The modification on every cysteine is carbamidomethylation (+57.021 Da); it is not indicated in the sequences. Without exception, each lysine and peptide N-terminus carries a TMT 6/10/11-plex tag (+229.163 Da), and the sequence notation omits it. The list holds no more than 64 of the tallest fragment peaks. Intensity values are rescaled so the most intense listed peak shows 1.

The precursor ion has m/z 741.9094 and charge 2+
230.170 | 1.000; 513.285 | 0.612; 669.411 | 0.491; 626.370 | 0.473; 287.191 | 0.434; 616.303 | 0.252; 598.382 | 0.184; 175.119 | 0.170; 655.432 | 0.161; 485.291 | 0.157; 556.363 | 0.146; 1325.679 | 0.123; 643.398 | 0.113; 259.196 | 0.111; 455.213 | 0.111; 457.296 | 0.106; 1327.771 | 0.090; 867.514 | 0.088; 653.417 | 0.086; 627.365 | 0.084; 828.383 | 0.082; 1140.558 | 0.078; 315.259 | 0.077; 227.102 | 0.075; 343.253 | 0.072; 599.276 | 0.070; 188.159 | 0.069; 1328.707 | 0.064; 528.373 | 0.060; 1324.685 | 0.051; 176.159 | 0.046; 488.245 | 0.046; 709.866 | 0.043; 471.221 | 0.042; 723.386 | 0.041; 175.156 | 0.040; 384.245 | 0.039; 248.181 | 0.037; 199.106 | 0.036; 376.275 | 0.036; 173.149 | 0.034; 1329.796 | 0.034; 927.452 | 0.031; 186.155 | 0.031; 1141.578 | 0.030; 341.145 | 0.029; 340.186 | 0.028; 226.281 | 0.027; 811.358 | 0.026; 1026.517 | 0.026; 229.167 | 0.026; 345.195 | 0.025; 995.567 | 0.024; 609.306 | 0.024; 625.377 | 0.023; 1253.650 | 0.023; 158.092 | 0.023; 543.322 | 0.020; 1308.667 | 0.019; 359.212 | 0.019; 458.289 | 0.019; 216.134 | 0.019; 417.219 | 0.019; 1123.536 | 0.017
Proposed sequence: INVVPDQPSER
Estimated probability: 99%
Chemical formula: C61[13C]4H108N17[15N]O21
Error: +0.1 ppm
Intensity explained: 39%
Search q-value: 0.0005
From protein: UPF0415 protein C7orf25 (C7orf25, Q9BPX7)
Position in protein: 334-344
Species: Homo sapiens
Observed mass: 1481.804 Da
Fragment ions:
175.12	y1 +R
488.25	y4 +PSE
616.30	y5 +Q
828.38	y7 +PD
927.45	y8 +V
1026.52	y9 +V
1140.56	y10 +N
343.25	b1 +I
457.30	b2 +N
556.36	b3 +V
655.43	b4 +V
867.51	b6 +PD
995.57	b7 +Q
158.09	y1-NH3
471.22	y4-NH3
599.28	y5-NH3
811.36	y7-NH3
1123.54	y10-NH3
315.26	a1
528.37	a3
341.15	PDQ internal
230.17	cleaved tag

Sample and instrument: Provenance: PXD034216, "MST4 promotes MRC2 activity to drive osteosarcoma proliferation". The biological source of the sample is Homo sapiens. Recorded for this sample: strain: SaOS-2; material: osteosarcoma cells; tmt mix: MST4 overexpression and empty vector control, three replicates each. The digesting enzyme was trypsin. Instrument: Orbitrap Fusion (fragmentation by HCD).